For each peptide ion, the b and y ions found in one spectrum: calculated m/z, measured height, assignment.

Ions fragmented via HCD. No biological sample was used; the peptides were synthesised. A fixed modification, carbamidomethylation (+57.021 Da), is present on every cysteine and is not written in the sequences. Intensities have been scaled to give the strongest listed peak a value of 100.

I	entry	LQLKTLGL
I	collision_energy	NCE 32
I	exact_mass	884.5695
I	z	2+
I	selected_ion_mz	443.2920
132.102/41 y1
189.123/40 y2
242.150/72 b2
302.207/5 y3
355.234/13 b3
377.745/36 b7++
403.255/16 y4
531.350/55 y5
584.377/15 b5
644.434/100 y6
697.461/4 b6
754.482/18 b7
772.493/16 y7

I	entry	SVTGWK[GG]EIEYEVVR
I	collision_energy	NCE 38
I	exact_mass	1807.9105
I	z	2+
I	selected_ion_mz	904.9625
175.119/30 y1
187.108/20 b2
274.187/7 y2
288.155/4 b3
373.256/13 y3
502.298/11 y4
665.362/29 y5
794.404/41 y6
907.488/59 y7
1036.531/100 y8
1278.669/58 y9
1464.748/6 y10
1521.770/17 y11
1622.817/6 y12

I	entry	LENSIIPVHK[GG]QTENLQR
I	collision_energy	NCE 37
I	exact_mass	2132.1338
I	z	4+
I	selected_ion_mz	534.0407
175.119/30 y1
243.134/31 b2
303.178/13 y2
357.177/4 b3
416.262/11 y3
444.209/10 b4
488.595/4 y11+++
530.305/31 y4
557.293/5 b5
565.799/7 y8++
634.329/85 y9++
659.347/14 y5
683.863/13 y10++
732.389/100 y11++
760.395/30 y6
788.931/22 y12++
888.453/41 y7
1130.591/43 y8
1267.650/15 y9
1366.719/4 y10
1463.771/5 y11

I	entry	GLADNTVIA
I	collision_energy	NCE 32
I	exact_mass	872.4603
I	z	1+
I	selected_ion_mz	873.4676
171.113/80 b2
203.139/27 y2
242.150/66 b3
357.177/73 b4
471.220/39 b5
572.267/100 b6
671.336/61 b7